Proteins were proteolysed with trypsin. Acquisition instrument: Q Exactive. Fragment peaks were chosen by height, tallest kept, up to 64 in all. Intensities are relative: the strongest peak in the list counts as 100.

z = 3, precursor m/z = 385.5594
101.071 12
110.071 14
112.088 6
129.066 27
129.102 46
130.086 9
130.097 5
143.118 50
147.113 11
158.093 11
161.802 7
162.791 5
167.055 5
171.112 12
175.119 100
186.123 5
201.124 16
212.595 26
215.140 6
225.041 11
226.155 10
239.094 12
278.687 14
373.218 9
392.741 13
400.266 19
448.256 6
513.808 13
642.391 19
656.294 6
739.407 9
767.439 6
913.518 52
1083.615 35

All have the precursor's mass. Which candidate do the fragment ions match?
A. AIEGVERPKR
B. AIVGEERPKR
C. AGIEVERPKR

It is C, AGIEVERPKR. b and y ions matched to peaks: 5 for A, 4 for B and 8 for C.

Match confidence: 0.99
Peaks accounted for: y1 = 175.119, y7 = 913.518, GI-CO internal = 143.118, y9 = 1083.615, b2 = 129.066, y3 = 400.266, y4++ = 278.687, y8++ = 513.808, y6++ = 392.741, a2 = 101.071, GI internal = 171.112, y1-NH3 = 158.093, PK internal = 226.155, imm(R-NH3) = 112.088, y7-H2O++ = 448.256